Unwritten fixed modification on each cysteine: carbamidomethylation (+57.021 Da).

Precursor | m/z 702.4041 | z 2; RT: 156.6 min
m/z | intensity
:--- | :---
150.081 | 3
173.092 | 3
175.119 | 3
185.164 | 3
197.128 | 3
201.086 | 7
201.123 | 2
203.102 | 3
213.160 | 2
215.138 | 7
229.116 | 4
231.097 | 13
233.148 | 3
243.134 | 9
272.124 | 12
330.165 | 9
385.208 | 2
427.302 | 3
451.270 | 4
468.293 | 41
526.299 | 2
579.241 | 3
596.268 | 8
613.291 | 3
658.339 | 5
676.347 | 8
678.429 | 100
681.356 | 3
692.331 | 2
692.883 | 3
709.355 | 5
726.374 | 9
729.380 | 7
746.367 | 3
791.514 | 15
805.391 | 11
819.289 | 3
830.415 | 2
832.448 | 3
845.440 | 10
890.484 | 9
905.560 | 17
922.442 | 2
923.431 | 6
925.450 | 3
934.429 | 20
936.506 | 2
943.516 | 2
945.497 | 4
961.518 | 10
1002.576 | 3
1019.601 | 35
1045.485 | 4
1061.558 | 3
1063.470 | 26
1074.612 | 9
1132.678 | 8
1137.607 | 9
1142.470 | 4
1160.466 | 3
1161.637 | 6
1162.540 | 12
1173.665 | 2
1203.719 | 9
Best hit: AEALNNLPIPPVR
Confidence in the match: almost certain
Alternative assignments: n/a
Formula: C63H106N18O18 | Matched intensity: 53% | Neutral mass: 1402.794 Da | Termini: one end was not made by the enzyme
Annotation: 175.119 y1 +R; 468.293 y4 +PPV; 678.429 y6 +PI; 791.514 y7 +L; 905.560 y8 +N; 1019.601 y9 +N; 1132.678 y10 +L; 1203.719 y11 +A; 201.086 b2 +AE; 272.124 b3 +A; 385.208 b4 +L; 613.291 b6 +NN; 726.374 b7 +L; 936.506 b9 +PI; 451.270 y4-NH3; 1002.576 y9-NH3; 596.268 b6-NH3; 709.355 b7-NH3; 173.092 a2; 197.128 internal PV

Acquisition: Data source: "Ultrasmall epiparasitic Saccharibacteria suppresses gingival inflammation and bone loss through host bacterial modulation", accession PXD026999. The biological source of the sample is Schaalia odontolytica. The sample: material: cell wall; medium: brain heart infusion (BHI) broth; time: 24 h growth; extract: mutanolysin-released cell wall proteins. Digest: trypsin. Run on Orbitrap Fusion.